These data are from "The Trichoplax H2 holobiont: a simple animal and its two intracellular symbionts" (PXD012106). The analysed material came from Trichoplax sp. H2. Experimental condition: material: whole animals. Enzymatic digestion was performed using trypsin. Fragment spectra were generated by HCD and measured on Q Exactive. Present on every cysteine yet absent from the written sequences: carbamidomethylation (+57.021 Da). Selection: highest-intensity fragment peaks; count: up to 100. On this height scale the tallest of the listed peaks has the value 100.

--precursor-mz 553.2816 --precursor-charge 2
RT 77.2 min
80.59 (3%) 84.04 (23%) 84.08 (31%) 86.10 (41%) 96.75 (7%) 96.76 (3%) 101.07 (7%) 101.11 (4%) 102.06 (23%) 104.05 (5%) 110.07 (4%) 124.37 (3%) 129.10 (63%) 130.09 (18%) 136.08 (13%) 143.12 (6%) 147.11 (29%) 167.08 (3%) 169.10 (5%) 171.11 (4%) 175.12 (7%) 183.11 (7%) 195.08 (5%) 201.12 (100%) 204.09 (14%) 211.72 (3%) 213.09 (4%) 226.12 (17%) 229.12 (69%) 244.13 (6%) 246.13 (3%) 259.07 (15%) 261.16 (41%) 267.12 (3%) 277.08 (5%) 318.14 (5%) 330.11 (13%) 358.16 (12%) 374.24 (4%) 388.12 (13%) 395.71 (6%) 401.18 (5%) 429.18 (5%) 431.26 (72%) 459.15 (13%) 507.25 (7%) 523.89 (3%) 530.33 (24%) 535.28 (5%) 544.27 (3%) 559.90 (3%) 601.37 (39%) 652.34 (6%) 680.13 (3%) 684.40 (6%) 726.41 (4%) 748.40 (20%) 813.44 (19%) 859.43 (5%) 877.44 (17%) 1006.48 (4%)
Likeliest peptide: VEEM(+15.99)AVGLNK
Reliability: 99%
Could also be: none
Mods: oxidation on M4
Molecular formula: C46H80N12O17S
Calculated monoisotopic mass: 1104.5485 Da
Intensity explained: 78%
Neutral mass: 1104.549 Da
Ions assigned: 84.04 [immonium E-H2O], 84.08 [immonium K-NH3], 86.10 [immonium L/I], 101.11 [immonium K], 102.06 [immonium E], 104.05 [immonium M], 129.10 [y1-H2O], 130.09 [y1-NH3], 143.12 [internal AV-CO], 147.11 [y1], 171.11 [internal AV], 201.12 [a2], 229.12 [b2], 244.13 [y2-NH3], 259.07 [internal EM(+15.99)-H2O], 261.16 [y2], 277.08 [internal EM(+15.99)], 358.16 [b3], 374.24 [y3], 431.26 [y4], 530.33 [y5], 544.27 [precursor-H2O²⁺], 601.37 [y6], 684.40 [y7-CH4SO], 748.40 [y7], 813.44 [y8-CH4SO], 859.43 [y8-H2O], 877.44 [y8], 1006.48 [y9]